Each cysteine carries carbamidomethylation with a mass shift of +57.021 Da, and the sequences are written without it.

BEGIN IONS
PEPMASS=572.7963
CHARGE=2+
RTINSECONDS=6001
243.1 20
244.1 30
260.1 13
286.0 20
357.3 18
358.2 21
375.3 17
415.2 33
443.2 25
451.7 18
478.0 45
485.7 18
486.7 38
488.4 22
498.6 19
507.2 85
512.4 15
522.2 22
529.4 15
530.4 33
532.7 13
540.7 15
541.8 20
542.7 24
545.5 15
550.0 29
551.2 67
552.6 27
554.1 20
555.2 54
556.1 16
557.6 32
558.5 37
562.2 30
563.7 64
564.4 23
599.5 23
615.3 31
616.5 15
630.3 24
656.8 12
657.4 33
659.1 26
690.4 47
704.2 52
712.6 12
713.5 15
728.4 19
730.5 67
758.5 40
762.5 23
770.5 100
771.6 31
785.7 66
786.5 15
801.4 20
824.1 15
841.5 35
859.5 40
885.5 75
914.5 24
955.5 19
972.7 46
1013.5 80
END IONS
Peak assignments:
260.1  y2
358.2  y3-17
375.3  y3
415.2  b3
488.4  y4
529.4  b4
563.7  precursor-18^2
657.4  b5
730.5  y6
770.5  b6
771.6  b6 isotope
859.5  y7
885.5  b7
955.5  y8-17
972.7  y8
1013.5  b8
Proposed peptides: {"(+43.01)-ELENKLDQL": "probable"}
Modified residues: carbamylation on the N-terminus
Elemental formula: C48H81N13O19
Error: +0.8 ppm
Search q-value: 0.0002
Protein match: 1-acyl-sn-glycerol-3-phosphate acyltransferase (plsC, O07584)
Protein positions: 191-199
Observed mass: 1143.578 Da
Residues whose order the peaks leave open: none

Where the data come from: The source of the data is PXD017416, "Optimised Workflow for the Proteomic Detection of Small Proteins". The analysed material came from Bacillus subtilis subsp. subtilis str. 168. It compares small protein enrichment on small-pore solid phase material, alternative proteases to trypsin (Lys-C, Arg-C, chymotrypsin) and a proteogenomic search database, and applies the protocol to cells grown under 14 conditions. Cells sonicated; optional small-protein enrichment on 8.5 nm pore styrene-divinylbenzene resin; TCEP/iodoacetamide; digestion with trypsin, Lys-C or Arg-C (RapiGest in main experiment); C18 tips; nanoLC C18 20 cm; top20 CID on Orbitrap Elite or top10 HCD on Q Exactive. The protease used was trypsin. Fragmentation = CID. Expect fragment mass errors of up to 0.5 m/z.